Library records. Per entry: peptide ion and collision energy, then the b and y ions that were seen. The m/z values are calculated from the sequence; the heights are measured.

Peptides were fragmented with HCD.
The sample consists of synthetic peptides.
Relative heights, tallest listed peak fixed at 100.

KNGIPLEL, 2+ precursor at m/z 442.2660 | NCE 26
132.1019 81 y1
255.6554 23 b5 2+
261.1445 13 y2
312.1974 3 b6 2+
374.2286 2 y3
376.7187 5 b7 2+
413.2507 55 b4
471.2813 30 y4
510.3035 31 b5
623.3875 100 b6
752.4301 91 b7

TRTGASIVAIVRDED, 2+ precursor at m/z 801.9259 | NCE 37
258.1561 39 b2
393.7271 24 b8 2+
429.2456 15 b9 2+
534.2155 14 y4
613.3724 45 b12 2+
633.2839 18 y5
670.8859 84 b13 2+
687.3784 51 b7
735.4072 48 b14 2+
746.3679 36 y6
751.4021 21 y14 2+
786.4468 45 b8
817.4050 59 y7
857.4839 100 b9
916.4734 74 y8
970.5680 39 b10
1029.5575 25 y9
1069.6365 21 b11
1116.5895 52 y10
1187.6266 16 y11
1244.6481 41 y12
1345.6958 70 y13

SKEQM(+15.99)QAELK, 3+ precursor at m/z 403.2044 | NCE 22
147.1128 26 y1
173.0921 2 b3 2+
216.1343 30 b2
230.6419 3 y4 2+
237.1214 5 b4 2+
260.1969 57 y2
294.6712 5 y5 2+
310.6391 39 b5 2+
345.1768 8 b3
368.1889 26 y6 2+
374.6683 17 b6 2+
389.2395 38 y3
410.1869 9 b7 2+
432.2182 6 y7 2+
460.2766 100 y4
473.2354 30 b4
474.7082 3 b8 2+
496.7395 11 y8 2+
560.7870 41 y9 2+
588.3351 63 y5
620.2708 16 b5
735.3705 9 y6
748.3294 6 b6
819.3665 3 b7
948.4091 4 b8

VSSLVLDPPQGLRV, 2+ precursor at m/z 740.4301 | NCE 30
187.1077 3 b2
274.1397 4 b3
274.1874 2 y2
383.7321 6 y7 2+
387.2238 20 b4
444.2929 2 y4
486.2922 8 b5
599.3763 2 b6
669.4042 3 y6
714.4033 3 b7
766.4570 100 y7
881.4839 10 y8
994.5680 11 y9
1093.6365 6 y10

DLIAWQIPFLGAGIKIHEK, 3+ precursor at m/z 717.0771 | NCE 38
147.1128 6 y1
229.1183 100 b2
276.1554 6 y2
342.2024 43 b3
413.2143 25 y3
476.7823 4 y9 2+
526.2984 14 y4
533.3244 8 y10 2+
599.3188 2 b5
606.8586 6 y11 2+
654.3933 16 y5
655.3850 38 y12 2+
711.9270 5 y13 2+
824.4988 15 y7
895.5359 10 y8
952.5574 39 y9
1065.6415 18 y10
1212.7100 7 y11
1309.7627 55 y12
1422.8468 4 y13

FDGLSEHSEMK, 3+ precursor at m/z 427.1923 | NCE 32
147.1128 81 y1
263.1026 32 b2
278.1533 66 y2
316.1471 18 y5 2+
320.1241 9 b3
380.6683 4 y6 2+
407.1959 9 y3
424.1844 44 y7 2+
480.7264 15 y8 2+
494.2279 53 y4
509.2371 32 y9 2+
566.7506 21 y10 2+
631.2868 60 y5
760.3294 24 y6
847.3615 100 y7
960.4455 5 y8

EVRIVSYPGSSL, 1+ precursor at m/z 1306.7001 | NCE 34
219.1339 2 y2
229.1183 5 b2
306.1660 2 y3
363.1874 2 y4
385.2194 34 b3
460.2402 100 y5
498.3035 9 b4
597.3719 10 b5
623.3035 24 y6
684.4039 16 b6
710.3356 2 y7
847.4672 23 b7
1001.5414 5 b9
1078.5891 6 y10
1088.5735 6 b10
1175.6055 28 b11
1177.6576 68 y11

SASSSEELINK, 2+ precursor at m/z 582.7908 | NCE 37
147.1128 20 y1
159.0764 100 b2
246.1084 15 b3
261.1557 91 y2
374.2398 44 y3
487.3239 27 y4
616.3665 22 y5
745.4091 15 y6
832.4411 27 y7
919.4731 20 y8
1006.5051 27 y9

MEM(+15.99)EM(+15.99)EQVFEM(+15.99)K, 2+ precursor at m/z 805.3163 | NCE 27
147.1128 11 y1
261.0904 25 b2
294.1482 47 y2
408.1258 26 b3
423.1908 46 y3
537.1683 13 b4
570.2592 100 y4
669.3276 34 y5
675.2747 48 y10 2+
684.2037 12 b5
739.7960 9 y11 2+
797.3862 17 y6
813.2463 10 b6
926.4288 31 y7
941.3049 16 b7
1040.3733 23 b8
1073.4642 25 y8
1187.4418 7 b9
1202.5068 28 y9
1316.4844 5 b10
1349.5422 15 y10
1463.5198 1 b11
1478.5848 2 y11

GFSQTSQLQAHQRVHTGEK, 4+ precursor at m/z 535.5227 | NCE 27
147.1128 9 y1
205.0972 41 b2
292.1292 12 b3
333.1768 3 y3
434.2245 4 y4
468.5883 4 y12 3+
477.7594 7 y8 2+
511.2744 10 y13 3+
540.2852 41 y14 3+
546.2889 15 y9 2+
571.2834 3 y5
573.9677 100 y15 3+
581.8074 22 y10 2+
616.6539 14 y16 3+
621.9785 6 b17 3+
645.6646 88 y17 3+
645.8367 31 y11 2+
702.3787 45 y12 2+
766.4080 26 y13 2+
809.9241 45 y14 2+
860.4479 91 y15 2+

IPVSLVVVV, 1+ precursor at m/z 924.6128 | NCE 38
211.1441 34 b2
217.1547 5 y2
310.2125 16 b3
397.2445 100 b4
510.3286 24 b5
609.3970 17 b6

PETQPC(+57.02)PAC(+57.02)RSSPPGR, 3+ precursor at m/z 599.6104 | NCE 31
175.1190 2 y1
227.1026 20 b2
328.1503 7 b3
426.2459 2 y4
456.2089 5 b4
542.7695 8 y10 2+
622.7848 4 y11 2+
671.3112 100 y12 2+
735.3405 13 y13 2+
785.8643 56 y14 2+
850.3856 21 y15 2+

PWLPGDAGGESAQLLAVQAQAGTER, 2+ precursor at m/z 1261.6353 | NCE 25
175.1190 3 y1
284.1393 12 b2
397.2234 11 b3
462.2307 3 y4
533.2678 4 y5
661.3264 3 y6
666.3246 8 b6
732.3635 5 y7
737.3617 2 b7
860.4221 13 y8
959.4905 8 y9
980.4472 4 b10
1030.5276 12 y10
1063.5272 100 y22 2+
1120.0693 27 y23 2+
1143.6117 7 y11
1213.1090 1 y24 2+
1256.6957 3 y12
1266.5750 3 b13
1379.6591 3 b14
1384.7543 4 y13
1492.7430 5 b15
1542.8235 4 y15
1563.7802 5 b16
1662.8486 5 b17
1785.9089 4 y18
1790.9072 2 b18
1856.9460 9 y19

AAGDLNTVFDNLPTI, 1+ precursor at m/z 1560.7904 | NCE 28
233.1496 2 y2
315.1299 7 b4
330.2024 45 y3
428.2140 8 b5
443.2864 6 y4
542.2569 14 b6
643.3046 24 b7
742.3730 37 b8
819.4247 7 y7
889.4414 14 b9
1004.4683 20 b10
1118.5112 29 b11
1231.5953 100 b12
1328.6481 2 b13